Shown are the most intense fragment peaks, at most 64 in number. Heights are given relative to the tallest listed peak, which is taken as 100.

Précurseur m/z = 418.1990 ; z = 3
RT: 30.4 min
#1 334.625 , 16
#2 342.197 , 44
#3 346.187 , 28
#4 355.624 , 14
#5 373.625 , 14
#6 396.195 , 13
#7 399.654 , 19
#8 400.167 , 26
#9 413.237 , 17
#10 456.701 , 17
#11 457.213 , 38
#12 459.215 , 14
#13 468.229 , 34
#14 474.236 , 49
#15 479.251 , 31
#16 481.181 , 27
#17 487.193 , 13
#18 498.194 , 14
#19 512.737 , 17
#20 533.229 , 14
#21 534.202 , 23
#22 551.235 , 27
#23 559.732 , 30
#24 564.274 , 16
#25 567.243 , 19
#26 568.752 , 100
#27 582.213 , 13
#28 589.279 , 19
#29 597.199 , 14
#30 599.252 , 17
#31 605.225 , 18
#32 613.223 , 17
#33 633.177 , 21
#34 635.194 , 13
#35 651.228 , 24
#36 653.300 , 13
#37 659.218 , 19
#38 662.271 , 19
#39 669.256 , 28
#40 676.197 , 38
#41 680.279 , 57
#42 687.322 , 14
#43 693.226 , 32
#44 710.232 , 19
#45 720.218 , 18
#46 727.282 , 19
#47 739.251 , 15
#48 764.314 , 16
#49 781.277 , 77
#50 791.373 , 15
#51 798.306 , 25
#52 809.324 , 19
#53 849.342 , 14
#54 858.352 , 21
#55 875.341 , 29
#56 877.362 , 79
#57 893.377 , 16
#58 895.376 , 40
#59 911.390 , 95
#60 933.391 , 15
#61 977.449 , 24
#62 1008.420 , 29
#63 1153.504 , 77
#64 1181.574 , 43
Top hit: VEIIANDQGNR + an aluminium ion in place of three protons (+23.958 Da) (site open) [70%]; or VEILANDQGNR with an aluminium ion in place of three protons (+23.958 Da) (unlocalised) [15%]
Assignments (first sequence):
568.752: y10-NH3++
911.390: y8
1153.504: y10
781.277: y7-NH3
474.236: y4
342.197: b3
457.213: y4-NH3
346.187: y3
798.306: y7
710.232: y6-NH3
399.654: y7++
727.282: y6
512.737: y9++
613.223: y5
893.377: y8-H2O
355.624: y6-NH3++

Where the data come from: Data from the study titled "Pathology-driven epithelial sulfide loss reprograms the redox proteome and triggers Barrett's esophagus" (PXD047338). Sample source (organism): Homo sapiens. The sample: material: esophageal biopsy. Proteolysis was carried out with trypsin. Spectrometer: timsTOF Pro 2.